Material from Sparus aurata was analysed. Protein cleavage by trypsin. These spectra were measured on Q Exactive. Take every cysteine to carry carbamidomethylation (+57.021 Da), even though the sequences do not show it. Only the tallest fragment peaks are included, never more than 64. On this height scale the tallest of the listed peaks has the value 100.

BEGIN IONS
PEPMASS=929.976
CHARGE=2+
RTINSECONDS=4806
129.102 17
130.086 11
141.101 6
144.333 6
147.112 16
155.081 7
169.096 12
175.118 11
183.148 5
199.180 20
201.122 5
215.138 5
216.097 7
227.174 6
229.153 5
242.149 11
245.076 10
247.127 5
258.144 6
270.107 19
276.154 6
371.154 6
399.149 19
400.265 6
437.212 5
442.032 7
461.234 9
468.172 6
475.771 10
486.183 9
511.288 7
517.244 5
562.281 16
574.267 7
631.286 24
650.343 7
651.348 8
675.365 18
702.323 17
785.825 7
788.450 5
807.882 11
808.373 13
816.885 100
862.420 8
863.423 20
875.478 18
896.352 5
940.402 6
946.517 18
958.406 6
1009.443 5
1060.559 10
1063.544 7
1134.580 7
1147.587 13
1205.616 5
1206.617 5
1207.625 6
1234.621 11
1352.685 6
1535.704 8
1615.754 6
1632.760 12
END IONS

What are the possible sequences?
IIPGDESSNASLLTNAEK
Confidence: 99%

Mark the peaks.
ion	m/z
y16^2	816.885
a2	199.180
int. PGDE	399.149
int. PGD	270.107
y8	875.478
y9	946.517
y6	675.365
y1-H2O	129.102
y5	562.281
y1	147.112
y11	1147.587
y16-NH3^2	808.373
y16	1632.760
y16-H2O^2	807.882
y12	1234.621
y1-NH3	130.086
int. DE	245.076
y10	1060.559
int. PGDES	486.183
y4	461.234
y15	1535.704
int. TN	216.097
int. PG	155.081
y2-H2O	258.144
y2	276.154
b2	227.174
int. LT	215.138
y7	788.450
int. SL	201.122

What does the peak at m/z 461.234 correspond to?
Peak m/z 461.234 -> y4: the last 4 residues (NAEK), charge 1+.

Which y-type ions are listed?
y1, y2, y4, y5, y6, y7, y8, y9, y10, y11, y12, y15 and y16.

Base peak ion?
m/z 816.885 = y16^2; the last 16 residues (PGDESSNASLLTNAEK), charge 2+.

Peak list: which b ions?
b2.